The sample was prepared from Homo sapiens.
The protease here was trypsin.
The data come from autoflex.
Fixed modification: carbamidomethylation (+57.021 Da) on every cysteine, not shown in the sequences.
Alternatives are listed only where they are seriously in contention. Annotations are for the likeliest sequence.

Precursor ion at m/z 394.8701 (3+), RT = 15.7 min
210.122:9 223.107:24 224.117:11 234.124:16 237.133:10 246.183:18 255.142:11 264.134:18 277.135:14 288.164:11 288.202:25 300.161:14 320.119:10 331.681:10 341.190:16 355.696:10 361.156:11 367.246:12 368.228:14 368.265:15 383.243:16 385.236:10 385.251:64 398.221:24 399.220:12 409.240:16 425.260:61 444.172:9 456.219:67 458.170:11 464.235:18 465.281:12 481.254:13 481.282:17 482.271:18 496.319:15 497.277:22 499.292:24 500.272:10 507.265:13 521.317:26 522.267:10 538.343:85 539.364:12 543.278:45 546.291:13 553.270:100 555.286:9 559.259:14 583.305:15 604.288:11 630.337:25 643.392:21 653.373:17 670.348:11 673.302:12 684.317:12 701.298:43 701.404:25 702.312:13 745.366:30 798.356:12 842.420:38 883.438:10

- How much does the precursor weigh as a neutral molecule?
  With 1.00728 as the proton mass, (m/z − 1.00728) × 3 = 1181.588 Da.

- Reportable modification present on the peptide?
  No.

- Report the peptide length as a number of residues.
  It contains 10 residues.

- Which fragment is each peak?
  277.135 (b5++), 288.202 (y2), 341.190 (b3), 367.246 (y3-H2O), 368.228 (y3-NH3), 385.251 (y3), 456.219 (int(SRPD)), 458.170 (int(PDMN)), 482.271 (y4-NH3), 499.292 (y4), 543.278 (y9++), 553.270 (b5), 630.337 (y5), 684.317 (b6), 745.366 (y6), 798.356 (b7), 842.420 (y7)

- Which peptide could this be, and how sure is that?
  PSRPDMNPIR
P(correct): 0.99
Other candidates: n/a

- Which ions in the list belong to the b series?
  b3, b5, b6 and b7.